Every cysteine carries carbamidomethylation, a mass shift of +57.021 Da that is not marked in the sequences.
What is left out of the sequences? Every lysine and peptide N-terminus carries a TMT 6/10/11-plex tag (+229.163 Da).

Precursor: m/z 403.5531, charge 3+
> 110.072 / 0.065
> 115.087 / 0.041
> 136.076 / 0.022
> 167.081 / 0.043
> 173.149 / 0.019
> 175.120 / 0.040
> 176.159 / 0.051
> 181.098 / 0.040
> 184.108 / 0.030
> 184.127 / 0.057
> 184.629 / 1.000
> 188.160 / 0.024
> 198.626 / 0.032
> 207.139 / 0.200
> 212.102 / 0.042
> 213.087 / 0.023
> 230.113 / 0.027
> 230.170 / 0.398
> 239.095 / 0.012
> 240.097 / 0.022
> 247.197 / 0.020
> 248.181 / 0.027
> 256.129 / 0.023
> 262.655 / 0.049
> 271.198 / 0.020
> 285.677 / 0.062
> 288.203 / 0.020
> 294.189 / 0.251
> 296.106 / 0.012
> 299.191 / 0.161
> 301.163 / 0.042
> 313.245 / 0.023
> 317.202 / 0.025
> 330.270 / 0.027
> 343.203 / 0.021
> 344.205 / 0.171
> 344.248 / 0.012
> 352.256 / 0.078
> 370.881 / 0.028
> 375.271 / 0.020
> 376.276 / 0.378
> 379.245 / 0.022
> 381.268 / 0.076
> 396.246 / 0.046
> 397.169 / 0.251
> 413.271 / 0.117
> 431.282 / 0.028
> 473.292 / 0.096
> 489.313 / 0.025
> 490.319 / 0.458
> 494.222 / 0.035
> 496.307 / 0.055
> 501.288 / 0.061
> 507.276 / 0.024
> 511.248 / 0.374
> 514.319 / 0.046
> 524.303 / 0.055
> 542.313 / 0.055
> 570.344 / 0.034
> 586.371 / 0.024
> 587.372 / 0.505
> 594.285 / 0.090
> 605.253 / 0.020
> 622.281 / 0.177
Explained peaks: y1 at 376.28, y3 at 490.32, y4 at 587.37, y4(2+) at 294.19, b3 at 622.28, y3-NH3 at 473.29, y4-NH3 at 570.34, y4-NH3(2+) at 285.68, b3-H3PO4 at 524.30, b3-NH3 at 605.25, a3 at 594.29, int(PGG) at 212.10, whole tag at 230.17
Hits:
#1 T[+79.9663]NPPGGK, 80%

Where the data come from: Sample origin: Mus musculus. Sample details: material: liver; extract: phosphopeptides (IMAC enrichment). The peptides come from proteins digested with trypsin. Instrument used: Q Exactive Plus. Fragmentation used: HCD.